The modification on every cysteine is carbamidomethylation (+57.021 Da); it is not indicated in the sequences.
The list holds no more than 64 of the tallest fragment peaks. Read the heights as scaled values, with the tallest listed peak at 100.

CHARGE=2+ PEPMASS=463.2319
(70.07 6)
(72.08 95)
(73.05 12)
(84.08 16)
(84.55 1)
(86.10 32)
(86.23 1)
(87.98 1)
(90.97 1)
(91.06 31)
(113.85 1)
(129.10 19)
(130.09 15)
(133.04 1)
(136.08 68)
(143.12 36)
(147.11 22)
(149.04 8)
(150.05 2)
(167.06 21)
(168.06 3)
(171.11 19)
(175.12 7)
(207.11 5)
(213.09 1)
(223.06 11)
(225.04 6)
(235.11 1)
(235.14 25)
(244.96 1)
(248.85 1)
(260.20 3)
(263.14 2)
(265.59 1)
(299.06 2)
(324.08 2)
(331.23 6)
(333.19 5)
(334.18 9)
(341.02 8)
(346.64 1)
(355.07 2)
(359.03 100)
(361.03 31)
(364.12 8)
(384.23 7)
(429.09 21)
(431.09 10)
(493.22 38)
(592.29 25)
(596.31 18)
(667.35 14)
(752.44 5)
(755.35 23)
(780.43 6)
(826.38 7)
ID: VAYVCSAR
Confidence: 0.99
Modified residues: only the fixed ones; Molecular formula: C39H64N12O12S; Calculated monoisotopic mass: 924.4487 Da; Error: +0.6 ppm; Explained intensity: 44%; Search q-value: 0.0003; Order taken from the database: S6-A7
Explained peaks: 72.08 = immonium V | 133.04 = immonium C(cam) | 136.08 = immonium Y | 143.12 = a(2) | 171.11 = b(2) | 175.12 = y(1) | 207.11 = int. AY-CO | 235.11 = int. AY | 235.14 = int. YV-CO | 263.14 = int. YV | 333.19 = y(3) | 334.18 = b(3) | 493.22 = y(4) | 592.29 = y(5) | 755.35 = y(6) | 826.38 = y(7)

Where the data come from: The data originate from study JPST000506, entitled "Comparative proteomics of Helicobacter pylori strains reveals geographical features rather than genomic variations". Enzyme: trypsin.